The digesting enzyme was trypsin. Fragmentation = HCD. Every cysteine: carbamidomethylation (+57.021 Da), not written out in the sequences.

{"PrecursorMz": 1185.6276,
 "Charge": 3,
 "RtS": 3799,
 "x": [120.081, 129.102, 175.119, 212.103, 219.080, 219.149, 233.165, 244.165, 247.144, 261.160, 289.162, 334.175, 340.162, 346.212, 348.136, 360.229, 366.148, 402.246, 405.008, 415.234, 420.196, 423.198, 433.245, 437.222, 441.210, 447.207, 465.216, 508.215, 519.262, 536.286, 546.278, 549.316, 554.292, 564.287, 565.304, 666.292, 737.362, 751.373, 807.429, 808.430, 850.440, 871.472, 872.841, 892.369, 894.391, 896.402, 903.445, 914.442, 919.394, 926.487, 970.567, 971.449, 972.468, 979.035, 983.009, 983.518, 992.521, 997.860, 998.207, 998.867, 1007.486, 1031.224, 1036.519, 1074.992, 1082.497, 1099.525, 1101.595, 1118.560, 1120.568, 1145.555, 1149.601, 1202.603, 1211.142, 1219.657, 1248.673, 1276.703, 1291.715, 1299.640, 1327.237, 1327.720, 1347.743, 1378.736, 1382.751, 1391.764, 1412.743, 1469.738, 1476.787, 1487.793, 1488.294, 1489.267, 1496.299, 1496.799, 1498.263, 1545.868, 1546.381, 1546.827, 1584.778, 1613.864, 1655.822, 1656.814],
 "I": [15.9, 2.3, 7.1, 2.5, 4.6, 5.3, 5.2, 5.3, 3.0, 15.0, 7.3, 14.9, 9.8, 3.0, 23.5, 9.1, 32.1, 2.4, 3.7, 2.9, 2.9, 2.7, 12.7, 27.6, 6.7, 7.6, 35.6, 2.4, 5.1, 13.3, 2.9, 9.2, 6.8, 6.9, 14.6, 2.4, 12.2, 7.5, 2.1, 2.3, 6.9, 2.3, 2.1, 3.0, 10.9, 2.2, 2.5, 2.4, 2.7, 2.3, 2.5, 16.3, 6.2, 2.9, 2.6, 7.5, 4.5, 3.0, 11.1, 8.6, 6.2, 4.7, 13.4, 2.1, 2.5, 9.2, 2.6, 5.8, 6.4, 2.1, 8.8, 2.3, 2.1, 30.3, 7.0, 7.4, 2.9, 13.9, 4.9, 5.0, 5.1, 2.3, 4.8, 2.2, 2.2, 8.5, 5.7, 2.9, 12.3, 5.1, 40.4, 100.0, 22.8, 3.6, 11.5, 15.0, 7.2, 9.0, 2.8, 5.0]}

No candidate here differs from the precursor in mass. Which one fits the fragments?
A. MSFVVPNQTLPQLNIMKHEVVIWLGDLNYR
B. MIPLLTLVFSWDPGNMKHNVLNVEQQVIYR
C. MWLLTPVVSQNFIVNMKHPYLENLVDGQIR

Answer: A
The matched b and y ions number 19 for A, 1 for B and 1 for C.

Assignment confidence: confident, 99%
Peak labels:
ion	m/z
y(25)++ isotope	1496.799
y(25)++	1496.299
b(4)	465.216
b(3)	366.148
y(20)++	1219.657
a(4)	437.222
b(3)-H2O	348.136
immonium F	120.081
int. SFV	334.175
y(4)	565.304
y(8)	1036.519
int. SFVV	433.245
y(6)	737.362
int. PNQ	340.162
y(13)	1613.864
y(9)	1149.601
b(4)-H2O	447.207
y(1)	175.119
y(10)	1248.673
b(5)	564.287
y(7)	850.440
int. PNQTL	554.292
int. PNQT	441.210
y(12)	1476.787
y(11)	1347.743
b(2)	219.080
int. FVV	346.212
y(25)-NH3++	1487.793
b(5)-H2O	546.278
b(8)	903.445
y(14)++	871.472
y(20)-NH3++	1211.142
y(13)++	807.429